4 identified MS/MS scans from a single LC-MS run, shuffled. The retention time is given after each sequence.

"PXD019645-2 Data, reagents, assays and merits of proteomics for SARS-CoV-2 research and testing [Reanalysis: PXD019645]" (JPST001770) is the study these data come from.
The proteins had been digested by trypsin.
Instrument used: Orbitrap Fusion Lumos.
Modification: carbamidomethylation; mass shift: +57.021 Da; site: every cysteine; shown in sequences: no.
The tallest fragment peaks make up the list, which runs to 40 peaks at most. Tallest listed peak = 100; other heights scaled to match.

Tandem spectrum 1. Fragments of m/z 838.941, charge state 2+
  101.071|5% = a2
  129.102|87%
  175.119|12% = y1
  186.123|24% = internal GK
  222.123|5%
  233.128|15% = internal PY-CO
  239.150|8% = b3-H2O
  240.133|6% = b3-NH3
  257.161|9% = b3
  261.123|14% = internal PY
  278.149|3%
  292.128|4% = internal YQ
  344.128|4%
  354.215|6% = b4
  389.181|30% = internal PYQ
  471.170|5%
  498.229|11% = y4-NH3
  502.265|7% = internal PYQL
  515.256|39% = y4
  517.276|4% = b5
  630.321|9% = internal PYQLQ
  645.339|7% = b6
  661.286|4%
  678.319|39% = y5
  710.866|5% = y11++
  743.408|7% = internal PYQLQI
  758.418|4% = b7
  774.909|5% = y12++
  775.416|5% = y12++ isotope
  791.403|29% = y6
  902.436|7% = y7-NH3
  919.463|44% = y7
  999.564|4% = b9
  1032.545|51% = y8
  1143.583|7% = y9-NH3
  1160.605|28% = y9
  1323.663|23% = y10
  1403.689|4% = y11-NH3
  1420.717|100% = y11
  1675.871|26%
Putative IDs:
  AGKPYQLQIYPNER	99%
Eluted at 8.3 min

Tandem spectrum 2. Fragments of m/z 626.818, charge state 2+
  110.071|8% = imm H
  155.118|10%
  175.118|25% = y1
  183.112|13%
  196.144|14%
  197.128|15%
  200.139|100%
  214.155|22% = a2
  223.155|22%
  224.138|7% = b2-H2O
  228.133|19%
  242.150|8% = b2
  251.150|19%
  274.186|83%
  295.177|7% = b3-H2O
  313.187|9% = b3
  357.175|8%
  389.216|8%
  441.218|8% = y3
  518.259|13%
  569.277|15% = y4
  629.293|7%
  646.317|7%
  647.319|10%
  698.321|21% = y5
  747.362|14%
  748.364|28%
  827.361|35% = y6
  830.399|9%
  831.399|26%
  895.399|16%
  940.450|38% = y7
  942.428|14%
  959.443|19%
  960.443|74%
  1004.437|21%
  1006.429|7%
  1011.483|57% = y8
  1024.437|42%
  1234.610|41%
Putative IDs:
  QLALEEQHER	99%
Eluted at 5.0 min

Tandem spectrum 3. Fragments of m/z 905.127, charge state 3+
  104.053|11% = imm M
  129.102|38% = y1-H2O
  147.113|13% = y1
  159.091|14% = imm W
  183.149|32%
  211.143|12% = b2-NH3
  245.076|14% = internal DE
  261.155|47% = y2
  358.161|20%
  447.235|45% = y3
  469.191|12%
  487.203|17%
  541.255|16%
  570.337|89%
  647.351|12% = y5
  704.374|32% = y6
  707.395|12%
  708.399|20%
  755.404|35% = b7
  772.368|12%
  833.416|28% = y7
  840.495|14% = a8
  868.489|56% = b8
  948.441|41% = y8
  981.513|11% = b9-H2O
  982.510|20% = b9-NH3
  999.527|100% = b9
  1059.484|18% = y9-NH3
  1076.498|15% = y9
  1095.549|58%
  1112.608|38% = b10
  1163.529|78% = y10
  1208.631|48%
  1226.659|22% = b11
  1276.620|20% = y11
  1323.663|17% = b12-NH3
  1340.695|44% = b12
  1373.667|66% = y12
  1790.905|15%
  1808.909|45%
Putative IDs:
  KVVGQQDLMINNPLSQDEGSLWNK	99%
Eluted at 13.1 min

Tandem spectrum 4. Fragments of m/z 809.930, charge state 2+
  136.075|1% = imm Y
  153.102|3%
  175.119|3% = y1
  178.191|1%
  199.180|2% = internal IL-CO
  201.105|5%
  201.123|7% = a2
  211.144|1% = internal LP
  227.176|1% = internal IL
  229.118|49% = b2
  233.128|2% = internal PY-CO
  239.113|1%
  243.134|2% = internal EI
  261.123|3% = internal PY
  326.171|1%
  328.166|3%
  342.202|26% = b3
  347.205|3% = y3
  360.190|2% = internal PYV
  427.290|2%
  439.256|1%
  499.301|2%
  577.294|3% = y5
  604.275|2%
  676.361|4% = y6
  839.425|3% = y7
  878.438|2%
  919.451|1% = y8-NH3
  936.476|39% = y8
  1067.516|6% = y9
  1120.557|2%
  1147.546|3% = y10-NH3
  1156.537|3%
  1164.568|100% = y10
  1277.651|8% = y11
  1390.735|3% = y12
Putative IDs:
  VEILPMPYVTEATR	99%
Eluted at 14.4 min